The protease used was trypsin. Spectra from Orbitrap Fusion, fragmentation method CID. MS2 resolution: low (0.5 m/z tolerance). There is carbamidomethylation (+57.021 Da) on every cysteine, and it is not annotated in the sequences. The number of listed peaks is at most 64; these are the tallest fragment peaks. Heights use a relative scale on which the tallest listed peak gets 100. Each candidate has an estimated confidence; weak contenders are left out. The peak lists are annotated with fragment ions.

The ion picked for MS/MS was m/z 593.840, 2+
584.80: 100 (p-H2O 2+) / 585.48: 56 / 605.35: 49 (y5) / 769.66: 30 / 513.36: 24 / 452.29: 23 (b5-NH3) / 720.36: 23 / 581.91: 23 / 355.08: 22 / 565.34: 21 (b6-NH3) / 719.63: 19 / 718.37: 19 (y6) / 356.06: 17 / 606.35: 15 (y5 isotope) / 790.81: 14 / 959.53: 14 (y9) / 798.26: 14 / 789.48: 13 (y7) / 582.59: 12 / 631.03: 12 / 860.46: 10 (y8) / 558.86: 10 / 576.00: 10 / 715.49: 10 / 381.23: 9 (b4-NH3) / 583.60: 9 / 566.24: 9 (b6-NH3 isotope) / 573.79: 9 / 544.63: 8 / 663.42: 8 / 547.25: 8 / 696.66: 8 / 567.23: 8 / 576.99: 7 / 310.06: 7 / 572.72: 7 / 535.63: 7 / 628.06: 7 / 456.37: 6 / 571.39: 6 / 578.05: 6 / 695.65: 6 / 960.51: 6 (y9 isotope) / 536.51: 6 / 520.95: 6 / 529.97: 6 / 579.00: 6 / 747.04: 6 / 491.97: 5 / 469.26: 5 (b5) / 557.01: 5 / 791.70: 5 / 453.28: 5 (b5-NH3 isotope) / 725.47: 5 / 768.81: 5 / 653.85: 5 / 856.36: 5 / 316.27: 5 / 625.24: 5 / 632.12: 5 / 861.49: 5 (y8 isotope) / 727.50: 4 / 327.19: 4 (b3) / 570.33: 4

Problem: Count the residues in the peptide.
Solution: Residues: 11.

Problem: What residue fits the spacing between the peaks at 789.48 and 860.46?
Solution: That is a gap of 70.98, so it matches alanine (A) (residue mass 71.04).

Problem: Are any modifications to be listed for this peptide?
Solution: None to report.

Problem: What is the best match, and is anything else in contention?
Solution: QVVAALPEGFR (99%)